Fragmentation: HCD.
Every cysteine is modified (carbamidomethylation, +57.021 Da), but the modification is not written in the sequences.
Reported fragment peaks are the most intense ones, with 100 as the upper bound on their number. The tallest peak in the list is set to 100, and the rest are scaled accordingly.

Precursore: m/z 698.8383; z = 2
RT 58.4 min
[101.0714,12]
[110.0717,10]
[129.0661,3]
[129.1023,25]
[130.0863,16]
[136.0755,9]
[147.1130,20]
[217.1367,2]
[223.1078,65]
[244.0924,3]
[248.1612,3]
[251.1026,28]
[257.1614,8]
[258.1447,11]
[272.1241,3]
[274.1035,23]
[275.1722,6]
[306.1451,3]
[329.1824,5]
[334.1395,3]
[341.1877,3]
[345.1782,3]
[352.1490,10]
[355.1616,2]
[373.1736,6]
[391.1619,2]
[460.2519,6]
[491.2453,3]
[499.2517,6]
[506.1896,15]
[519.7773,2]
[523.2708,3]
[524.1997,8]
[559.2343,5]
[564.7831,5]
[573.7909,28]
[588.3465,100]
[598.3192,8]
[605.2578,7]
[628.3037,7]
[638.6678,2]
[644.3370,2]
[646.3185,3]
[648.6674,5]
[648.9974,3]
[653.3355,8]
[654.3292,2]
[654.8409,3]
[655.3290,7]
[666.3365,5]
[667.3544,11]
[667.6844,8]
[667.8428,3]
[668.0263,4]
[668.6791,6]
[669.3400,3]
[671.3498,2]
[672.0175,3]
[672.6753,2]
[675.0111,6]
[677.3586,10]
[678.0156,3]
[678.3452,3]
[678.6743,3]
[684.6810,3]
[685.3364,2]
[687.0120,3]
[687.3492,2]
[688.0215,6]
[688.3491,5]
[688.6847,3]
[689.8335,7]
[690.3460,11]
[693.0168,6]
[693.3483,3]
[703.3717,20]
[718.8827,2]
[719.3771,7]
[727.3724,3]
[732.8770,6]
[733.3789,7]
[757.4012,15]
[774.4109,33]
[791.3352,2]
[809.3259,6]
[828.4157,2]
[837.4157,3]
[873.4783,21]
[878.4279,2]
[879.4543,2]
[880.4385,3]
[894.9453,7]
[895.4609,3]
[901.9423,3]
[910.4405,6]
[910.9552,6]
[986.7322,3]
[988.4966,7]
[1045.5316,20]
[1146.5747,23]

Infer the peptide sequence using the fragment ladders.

Charge 2+ and m/z 698.8383 put the neutral mass of the precursor at 1395.662 Da.

y ions: C-terminus first, starting mass water plus a proton (19.018):
y1 147.1130: +128.0952 = K
y2 248.1612: +101.0482 = T
y 588.3465: +340.1853 = residues left unassigned
y 703.3717: +115.0252 = D
y 774.4109: +71.0392 = A
y 873.4783: +99.0674 = V
y 988.4966: +115.0183 = D
y 1045.5316: +57.0350 = G
y 1146.5747: +101.0431 = T
From the final y ion to the full peptide (MH+): 250.09 = a gap consistent with S + Y

The b ions, taken from the N-terminus, build up from a proton (1.007):
b2 251.1026: +250.0953 = a gap consistent with S + Y
b3 352.1490: +101.0464 = T
b5 524.1997: +172.0507 = a gap consistent with D + G
b 809.3259: +285.1262 = a gap consistent with E + R

Result: [250.0953]TGDVAD[340.1853]TK, incomplete where a mass is shown.

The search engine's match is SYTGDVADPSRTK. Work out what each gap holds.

250.0953 = SY (calculated 250.095)
340.1853 = PSR (calculated 340.186)
The peptide's calculated mass is 1395.663 Da.

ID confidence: 99%
Annotated peaks:
588.3465	y5
223.1078	a2
774.4109	y7
251.1026	b2
573.7909	y11^2
129.1023	y1-18
274.1035	TGD internal
1146.5747	y11
873.4783	y8
1045.5316	y10
147.1130	y1
703.3717	y6
130.0863	y1-17
506.1896	b5-18
352.1490	b3
136.0755	Imm-Y
524.1997	b5
605.2578	b6-18
689.8335	p-18^2
655.3290	y12^2
988.4966	y9
809.3259	b8
373.1736	TGDV internal
564.7831	y11-18^2
646.3185	y12-18^2
523.2708	y10^2
272.1241	GDV internal
334.1395	b3-18
248.1612	y2
391.1619	b4-18